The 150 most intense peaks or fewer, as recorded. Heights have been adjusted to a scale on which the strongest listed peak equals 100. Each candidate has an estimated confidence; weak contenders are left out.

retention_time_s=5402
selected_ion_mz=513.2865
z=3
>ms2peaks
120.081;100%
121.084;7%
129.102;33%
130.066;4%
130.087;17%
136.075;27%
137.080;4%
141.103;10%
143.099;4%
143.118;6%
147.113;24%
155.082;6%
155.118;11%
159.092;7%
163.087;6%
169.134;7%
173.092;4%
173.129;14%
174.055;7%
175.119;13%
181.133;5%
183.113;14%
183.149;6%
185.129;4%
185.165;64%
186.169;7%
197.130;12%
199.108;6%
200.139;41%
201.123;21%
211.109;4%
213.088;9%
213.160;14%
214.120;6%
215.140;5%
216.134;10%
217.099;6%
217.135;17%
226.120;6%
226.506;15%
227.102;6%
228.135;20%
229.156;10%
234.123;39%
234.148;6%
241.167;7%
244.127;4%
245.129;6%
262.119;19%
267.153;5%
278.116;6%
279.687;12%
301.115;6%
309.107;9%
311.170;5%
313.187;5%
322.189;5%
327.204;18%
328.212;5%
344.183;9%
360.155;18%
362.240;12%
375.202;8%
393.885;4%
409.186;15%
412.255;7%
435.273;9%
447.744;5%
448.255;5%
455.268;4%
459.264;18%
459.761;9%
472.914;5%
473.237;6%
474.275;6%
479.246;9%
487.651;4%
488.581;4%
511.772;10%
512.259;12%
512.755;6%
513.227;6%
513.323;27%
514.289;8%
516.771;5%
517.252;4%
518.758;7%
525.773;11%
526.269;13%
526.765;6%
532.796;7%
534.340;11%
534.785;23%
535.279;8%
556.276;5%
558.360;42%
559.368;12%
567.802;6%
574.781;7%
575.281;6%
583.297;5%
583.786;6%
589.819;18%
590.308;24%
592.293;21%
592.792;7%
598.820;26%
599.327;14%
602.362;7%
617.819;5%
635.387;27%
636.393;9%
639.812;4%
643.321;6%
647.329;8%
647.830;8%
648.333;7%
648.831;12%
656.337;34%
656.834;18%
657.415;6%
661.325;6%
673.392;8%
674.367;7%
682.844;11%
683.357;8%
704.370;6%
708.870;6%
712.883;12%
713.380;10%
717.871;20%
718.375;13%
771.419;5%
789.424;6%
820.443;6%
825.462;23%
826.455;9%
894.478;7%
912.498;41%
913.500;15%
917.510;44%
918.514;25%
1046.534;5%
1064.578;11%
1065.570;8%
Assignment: VINFFPFDPVSKK (confident, 99%)
Modifications: none; Monoisotopic mass: 1536.8341 Da; Mass error: +2.4 ppm; Bond coverage: 9 of 12; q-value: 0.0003
Peak identities: 147.113 (y1) | 362.240 (y3) | 558.360 (y5) | 279.687 (y5^2) | 673.392 (y6) | 820.443 (y7) | 917.510 (y8) | 459.264 (y8^2) | 1064.578 (y9) | 532.796 (y9^2) | 213.160 (b2) | 327.204 (b3) | 474.275 (b4) | 129.102 (y1-H2O) | 130.087 (y1-NH3) | 185.165 (a2) | 360.155 (internal PFD) | 375.202 (internal INF) | 409.186 (internal NFF) | 412.255 (internal PVSK) | 556.276 (internal PFDPV) | 120.081 (Imm-F) | 121.084 (Imm-F 13C) | 186.169 (a2 13C) | 459.761 (y8^2 13C) | 559.368 (y5 13C) | 918.514 (y8 13C)

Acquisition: The sample under study is from Sporothrix sp. Enzyme used for proteolysis: trypsin. Instrument = Orbitrap Exploris 480; fragmentation = HCD.